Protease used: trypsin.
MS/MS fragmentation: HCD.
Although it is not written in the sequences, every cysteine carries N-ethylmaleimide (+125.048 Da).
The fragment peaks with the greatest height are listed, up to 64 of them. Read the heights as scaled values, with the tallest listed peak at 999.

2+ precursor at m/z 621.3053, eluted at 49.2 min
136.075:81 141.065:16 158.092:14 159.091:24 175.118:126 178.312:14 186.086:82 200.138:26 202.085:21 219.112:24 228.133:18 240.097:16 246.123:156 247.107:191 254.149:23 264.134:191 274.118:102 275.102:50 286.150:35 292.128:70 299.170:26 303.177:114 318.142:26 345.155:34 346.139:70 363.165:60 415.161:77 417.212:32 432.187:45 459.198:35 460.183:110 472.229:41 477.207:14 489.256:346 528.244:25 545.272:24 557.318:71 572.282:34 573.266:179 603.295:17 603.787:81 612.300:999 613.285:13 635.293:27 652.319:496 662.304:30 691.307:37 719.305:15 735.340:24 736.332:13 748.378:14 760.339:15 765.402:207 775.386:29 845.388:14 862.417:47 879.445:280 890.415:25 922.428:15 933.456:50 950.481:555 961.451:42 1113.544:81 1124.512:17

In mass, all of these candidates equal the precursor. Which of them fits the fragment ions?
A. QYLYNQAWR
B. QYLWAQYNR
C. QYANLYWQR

C fits best. The number of matched b and y ions is 4 for A, 4 for B and 11 for C.

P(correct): 99%
Identified fragments:
175.118: y1
303.177: y2
489.256: y3
652.319: y4
765.402: y5
879.445: y6
950.481: y7
1113.544: y8
292.128: b2
363.165: b3
477.207: b4
158.092: y1-NH3
286.150: y2-NH3
472.229: y3-NH3
635.293: y4-NH3
748.378: y5-NH3
862.417: y6-NH3
933.456: y7-NH3
274.118: b2-H2O
275.102: b2-NH3
345.155: b3-H2O
346.139: b3-NH3
459.198: b4-H2O
460.183: b4-NH3
572.282: b5-H2O
573.266: b5-NH3
735.340: b6-H2O
736.332: b6-NH3
264.134: a2
612.300: prec-H2O++
186.086: internal-AN
200.138: internal-NL-CO
228.133: internal-NL
299.170: internal-ANL
136.075: immonium Y
159.091: immonium W